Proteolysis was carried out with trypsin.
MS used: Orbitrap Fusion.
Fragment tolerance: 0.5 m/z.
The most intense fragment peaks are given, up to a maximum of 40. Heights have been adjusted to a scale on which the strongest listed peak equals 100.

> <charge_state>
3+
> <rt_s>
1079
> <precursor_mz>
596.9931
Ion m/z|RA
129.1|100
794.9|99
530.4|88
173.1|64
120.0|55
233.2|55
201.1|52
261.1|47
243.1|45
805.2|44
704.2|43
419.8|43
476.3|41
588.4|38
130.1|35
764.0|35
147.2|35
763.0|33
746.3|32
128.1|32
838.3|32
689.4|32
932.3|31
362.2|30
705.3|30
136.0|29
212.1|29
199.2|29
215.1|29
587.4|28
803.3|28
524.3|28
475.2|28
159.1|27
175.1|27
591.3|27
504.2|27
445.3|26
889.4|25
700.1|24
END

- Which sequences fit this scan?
  1. VTPNVM(+15.99)GGKPAFVITNK, probability 99%

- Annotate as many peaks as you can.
  Imm-F = 120.0; y_1-H2O = 129.1; y_1 = 147.2; a_2 = 173.1; b_2 = 201.1; y_2-H2O = 243.1; y_2 = 261.1; y_3 = 362.2; y_8(2+) = 445.3; y_4 = 475.2; y_15(3+) = 530.4; parent-H2O(3+) = 591.3; y_13(2+) = 689.4; y_14(2+) = 746.3; y_15(2+) = 794.9; y_8 = 889.4